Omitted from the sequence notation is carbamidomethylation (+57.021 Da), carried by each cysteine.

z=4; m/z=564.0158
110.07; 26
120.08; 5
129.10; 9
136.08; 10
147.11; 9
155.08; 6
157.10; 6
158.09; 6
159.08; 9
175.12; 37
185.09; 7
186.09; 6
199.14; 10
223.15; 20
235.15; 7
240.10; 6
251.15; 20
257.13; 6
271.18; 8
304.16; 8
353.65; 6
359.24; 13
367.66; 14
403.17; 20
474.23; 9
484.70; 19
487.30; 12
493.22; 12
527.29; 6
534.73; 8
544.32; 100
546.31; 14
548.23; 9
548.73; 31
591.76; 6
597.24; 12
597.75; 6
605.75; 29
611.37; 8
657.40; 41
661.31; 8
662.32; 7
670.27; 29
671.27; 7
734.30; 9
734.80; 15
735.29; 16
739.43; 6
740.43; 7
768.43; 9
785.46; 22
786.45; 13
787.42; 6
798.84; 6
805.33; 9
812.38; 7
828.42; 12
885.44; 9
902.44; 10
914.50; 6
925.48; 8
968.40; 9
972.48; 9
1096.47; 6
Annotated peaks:
m/z 175.12: y1 +R
m/z 359.24: y3 +AI
m/z 487.30: y4 +Q
m/z 544.32: y5 +G
m/z 657.40: y6 +I
m/z 785.46: y7 +Q
m/z 914.50: y8 +E
m/z 251.15: b2 +HI
m/z 597.24: b5 +DCA
m/z 734.30: b6 +H
m/z 367.66: b6(2+)
m/z 805.33: b7 +A
m/z 403.17: b7(2+)
m/z 968.40: b8 +Y
m/z 484.70: b8(2+)
m/z 1096.47: b9 +Q
m/z 548.73: b9(2+)
m/z 605.75: b10(2+) +N
m/z 670.27: b11(2+) +E
m/z 734.80: b12(2+) +E
m/z 158.09: y1-NH3
m/z 271.18: y2-NH3
m/z 527.29: y5-NH3
m/z 768.43: y7-NH3
m/z 223.15: a2
m/z 186.09: internal-GQ
m/z 110.07: H immonium
m/z 136.08: Y immonium
m/z 735.29: b12(2+) M+1
Best candidate: HIDCAHAYQNEEQIGQAIR
P(correct): 99%
Runners-up: nothing close
Precursor error: -2.3 ppm; Matched intensity: 67%; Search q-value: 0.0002; Stretches of unproven order: H1-I2, D3-A5, A17-I18

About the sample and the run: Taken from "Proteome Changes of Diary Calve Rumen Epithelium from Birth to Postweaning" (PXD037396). Sample organism: Bos taurus. Recorded for this sample: strain: Holstein; material: rumen epithelium. The proteins had been digested by trypsin. Mass spectrometer Q Exactive HF, fragmentation HCD.